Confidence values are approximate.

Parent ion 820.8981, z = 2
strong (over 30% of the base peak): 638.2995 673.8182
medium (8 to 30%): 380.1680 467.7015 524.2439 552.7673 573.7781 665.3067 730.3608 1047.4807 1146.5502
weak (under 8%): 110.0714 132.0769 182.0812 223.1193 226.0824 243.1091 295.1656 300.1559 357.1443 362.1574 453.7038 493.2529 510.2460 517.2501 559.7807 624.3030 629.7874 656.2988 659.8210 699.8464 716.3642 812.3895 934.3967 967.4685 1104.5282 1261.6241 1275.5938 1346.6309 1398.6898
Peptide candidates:
* NQHLC(cam)GSHLVEALY	secure
Mods: carbamidomethylation on C5
Chemical formula: C71H109N21O22S
Precursor mass error: +2.4 ppm
Share of listed intensity explained: 85%
Backbone bonds with an ion: 9 of 13
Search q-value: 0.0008
Neutral mass: 1639.782 Da
Residues whose order the peaks leave open: N1-Q2, C5-H8
Ions assigned:
mz,ion
673.8182,b12^2+
638.2995,b11^2+
524.2439,b9^2+
730.3608,b13^2+
573.7781,b10^2+
467.7015,b8^2+
665.3067,b12-NH3^2+
1146.5502,b10
1047.4807,b9
380.1680,b3
934.3967,b8
295.1656,y2
110.0714,Imm-H
629.7874,b11-NH3^2+
493.2529,b4
812.3895,p-NH3^2+
243.1091,b2
300.1559,internal VEA
1275.5938,b11
1346.6309,b12
182.0812,y1
699.8464,y12^2+
1261.6241,y11
1398.6898,y12
226.0824,b2-NH3
362.1574,b3-H2O

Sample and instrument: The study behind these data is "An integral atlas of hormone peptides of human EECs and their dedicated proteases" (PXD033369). The sample is from Homo sapiens. Lysates: urea lysis, methanol/chloroform peptide extraction; supernatants acidified. Reduction/alkylation, Oasis HLB SPE. Nano-LC C18 (Poroshell 50 cm), 95 min gradient, Orbitrap Exploris 480 DDA, stepped HCD. Recorded for this sample: genotype: CPE knockout. The peptides were not produced by a protease digestion step. Data were collected on Orbitrap Exploris 480.